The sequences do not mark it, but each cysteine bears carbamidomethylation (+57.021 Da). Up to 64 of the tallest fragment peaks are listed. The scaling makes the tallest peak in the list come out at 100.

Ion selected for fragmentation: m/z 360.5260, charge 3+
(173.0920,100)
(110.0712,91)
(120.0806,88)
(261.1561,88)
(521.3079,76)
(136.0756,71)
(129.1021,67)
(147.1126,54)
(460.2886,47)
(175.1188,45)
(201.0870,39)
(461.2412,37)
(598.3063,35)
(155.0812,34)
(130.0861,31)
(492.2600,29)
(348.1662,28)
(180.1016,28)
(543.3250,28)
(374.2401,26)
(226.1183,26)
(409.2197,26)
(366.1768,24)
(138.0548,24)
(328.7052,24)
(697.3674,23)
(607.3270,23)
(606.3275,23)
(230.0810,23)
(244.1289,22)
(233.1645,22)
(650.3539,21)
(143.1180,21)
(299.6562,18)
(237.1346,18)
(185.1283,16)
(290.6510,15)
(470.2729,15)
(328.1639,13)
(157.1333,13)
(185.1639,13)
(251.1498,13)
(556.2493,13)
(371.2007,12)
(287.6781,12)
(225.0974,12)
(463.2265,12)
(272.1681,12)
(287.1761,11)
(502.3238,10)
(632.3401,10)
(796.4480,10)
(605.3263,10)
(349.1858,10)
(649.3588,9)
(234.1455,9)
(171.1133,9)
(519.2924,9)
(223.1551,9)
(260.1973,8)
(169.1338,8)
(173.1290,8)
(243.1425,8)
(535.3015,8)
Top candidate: HLDPFVHSK, probability 99%
Modifications: none; Monoisotopic mass: 1078.5560 Da; Precursor error: +0.2 ppm; Bonds covered: 7 of 8; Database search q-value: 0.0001; Source protein: 1-phosphatidylinositol 3-phosphate 5-kinase (Pikfyve, Q9Z1T6); Neutral mass: 1078.556 Da; Residues the ladder does not order: H1-L2
Matched peaks: {"y1+": 147.1126, "y2+": 234.1455, "y3+": 371.2007, "y4+": 470.2729, "b2+": 251.1498, "b3+": 366.1768, "b4+": 463.2265, "y1-H2O+": 129.1021, "y1-NH3+": 130.0861, "y6-NH3+": 697.3674, "y6-NH3++": 349.1858, "b3-H2O+": 348.1662, "a2+": 223.1551, "immonium H": 110.0712, "immonium F": 120.0806}

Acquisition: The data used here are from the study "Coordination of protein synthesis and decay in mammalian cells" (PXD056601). The specimen is from Mus musculus. Protein digestion was performed with trypsin. Data were collected with HCD fragmentation on Orbitrap Exploris 480.